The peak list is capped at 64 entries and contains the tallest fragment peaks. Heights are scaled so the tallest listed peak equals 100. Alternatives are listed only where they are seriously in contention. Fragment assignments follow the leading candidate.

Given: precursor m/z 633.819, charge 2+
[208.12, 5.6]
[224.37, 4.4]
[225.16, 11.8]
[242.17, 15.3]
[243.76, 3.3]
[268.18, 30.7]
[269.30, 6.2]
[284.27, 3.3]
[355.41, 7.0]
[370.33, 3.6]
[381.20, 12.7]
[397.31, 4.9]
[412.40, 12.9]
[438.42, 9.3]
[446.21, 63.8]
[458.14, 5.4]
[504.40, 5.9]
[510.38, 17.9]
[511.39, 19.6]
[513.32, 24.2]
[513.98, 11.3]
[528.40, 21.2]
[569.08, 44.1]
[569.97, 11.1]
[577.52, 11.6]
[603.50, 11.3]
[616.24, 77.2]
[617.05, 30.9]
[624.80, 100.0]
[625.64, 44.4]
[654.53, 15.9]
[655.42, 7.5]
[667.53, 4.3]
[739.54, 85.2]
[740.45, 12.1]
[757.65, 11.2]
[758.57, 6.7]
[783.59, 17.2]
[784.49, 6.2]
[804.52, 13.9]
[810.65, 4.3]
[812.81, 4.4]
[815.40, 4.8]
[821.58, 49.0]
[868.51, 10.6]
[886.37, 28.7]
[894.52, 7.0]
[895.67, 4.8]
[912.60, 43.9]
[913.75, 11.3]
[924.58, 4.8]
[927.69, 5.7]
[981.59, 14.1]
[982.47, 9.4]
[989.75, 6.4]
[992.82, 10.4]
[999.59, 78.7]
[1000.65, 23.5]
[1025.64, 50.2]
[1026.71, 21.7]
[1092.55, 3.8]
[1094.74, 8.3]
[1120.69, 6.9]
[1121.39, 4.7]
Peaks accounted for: none made
Sequence: none found
Neutral mass: 1265.623 Da

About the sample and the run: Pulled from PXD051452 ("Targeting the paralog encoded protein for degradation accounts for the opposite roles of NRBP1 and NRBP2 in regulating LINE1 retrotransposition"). Biological source: Homo sapiens. Conditions of this sample: strain: MCF-7; material: cells; extract: immunoprecipitate, in-gel trypsin digest. Protein cleavage by trypsin. Fragments were measured at unit resolution, so match them within 0.5 m/z.